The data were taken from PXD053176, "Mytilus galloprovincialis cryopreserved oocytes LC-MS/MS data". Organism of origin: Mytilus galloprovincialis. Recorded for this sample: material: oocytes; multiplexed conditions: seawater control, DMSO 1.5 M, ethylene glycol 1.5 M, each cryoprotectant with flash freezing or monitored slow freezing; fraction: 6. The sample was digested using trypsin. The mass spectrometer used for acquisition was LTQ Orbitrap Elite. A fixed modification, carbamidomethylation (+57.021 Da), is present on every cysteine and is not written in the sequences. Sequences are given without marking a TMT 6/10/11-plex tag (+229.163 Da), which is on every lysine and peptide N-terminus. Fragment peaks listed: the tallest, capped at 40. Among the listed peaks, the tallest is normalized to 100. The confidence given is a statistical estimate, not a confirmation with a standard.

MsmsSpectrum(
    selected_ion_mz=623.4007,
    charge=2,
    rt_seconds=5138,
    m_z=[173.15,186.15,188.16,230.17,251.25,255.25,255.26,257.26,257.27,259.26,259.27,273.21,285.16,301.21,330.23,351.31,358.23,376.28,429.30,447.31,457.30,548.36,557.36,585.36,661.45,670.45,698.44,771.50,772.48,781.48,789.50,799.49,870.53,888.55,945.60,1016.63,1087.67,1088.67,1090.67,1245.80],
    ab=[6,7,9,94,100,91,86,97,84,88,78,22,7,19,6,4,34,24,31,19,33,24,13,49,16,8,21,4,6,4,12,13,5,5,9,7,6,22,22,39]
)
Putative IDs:
1. AGVQLTAK [99%]
Modified residues: only the fixed ones
Molecular formula: C50[13C]8H102N12[15N]2O15
Calculated monoisotopic mass: 1244.7858 Da
Share of listed intensity explained: 42%
Bonds covered: 7 of 7
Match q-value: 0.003
Observed mass: 1244.787 Da
Order taken from the database: none
Ions assigned: 376.28 [y1+] | 447.31 [y2+] | 548.36 [y3+] | 661.45 [y4+] | 789.50 [y5+] | 945.60 [y7+] | 301.21 [b1+] | 358.23 [b2+] | 457.30 [b3+] | 585.36 [b4+] | 698.44 [b5+] | 799.49 [b6+] | 870.53 [b7+] | 771.50 [y5-H2O+] | 772.48 [y5-NH3+] | 781.48 [b6-H2O+] | 273.21 [a1+] | 330.23 [a2+] | 429.30 [a3+] | 557.36 [a4+] | 670.45 [a5+] | 1245.80 [precursor+] | 285.16 [int(GVQ)] | 230.17 [tag ion]